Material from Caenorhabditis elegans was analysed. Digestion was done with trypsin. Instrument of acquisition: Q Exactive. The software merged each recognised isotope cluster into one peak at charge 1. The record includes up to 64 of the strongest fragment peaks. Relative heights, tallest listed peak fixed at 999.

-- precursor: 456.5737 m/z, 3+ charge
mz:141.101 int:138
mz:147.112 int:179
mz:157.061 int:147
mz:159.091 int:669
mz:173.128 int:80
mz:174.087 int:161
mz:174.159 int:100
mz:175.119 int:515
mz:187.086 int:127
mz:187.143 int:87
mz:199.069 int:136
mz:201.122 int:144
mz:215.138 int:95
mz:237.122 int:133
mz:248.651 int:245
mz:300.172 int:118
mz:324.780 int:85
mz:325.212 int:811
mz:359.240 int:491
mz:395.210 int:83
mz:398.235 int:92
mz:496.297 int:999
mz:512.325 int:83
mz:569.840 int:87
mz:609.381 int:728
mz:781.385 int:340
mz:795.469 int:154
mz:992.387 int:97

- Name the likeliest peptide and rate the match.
    NSEELWLHAIR: very high, 99%

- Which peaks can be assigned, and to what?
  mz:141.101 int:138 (?)
mz:147.112 int:179 (?)
mz:157.061 int:147 (?)
mz:159.091 int:669 (imm(W))
mz:173.128 int:80 (?)
mz:174.087 int:161 (a2)
mz:174.159 int:100 (?)
mz:175.119 int:515 (y1)
mz:187.086 int:127 (?)
mz:187.143 int:87 (?)
mz:199.069 int:136 (?)
mz:201.122 int:144 (?)
mz:215.138 int:95 (?)
mz:237.122 int:133 (?)
mz:248.651 int:245 (y4^2+)
mz:300.172 int:118 (int LW)
mz:324.780 int:85 (?)
mz:325.212 int:811 (?)
mz:359.240 int:491 (y3)
mz:395.210 int:83 (?)
mz:398.235 int:92 (y6^2+)
mz:496.297 int:999 (y4)
mz:512.325 int:83 (?)
mz:569.840 int:87 (?)
mz:609.381 int:728 (y5)
mz:781.385 int:340 (?)
mz:795.469 int:154 (y6)
mz:992.387 int:97 (?)

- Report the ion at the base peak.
  m/z 496.297 is assigned as y4, that is, the last 4 residues (HAIR), charge 1+.

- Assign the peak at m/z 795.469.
  Assignment for m/z 795.469: y6, i.e. the last 6 residues (WLHAIR), charge 1+.

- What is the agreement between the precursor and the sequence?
  The theoretical m/z is 456.5737, which gives an error of -0.1 ppm.

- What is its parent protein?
  Pre-mRNA-processing factor 6 (prp-6, Q9GRZ2), residues 367 to 377.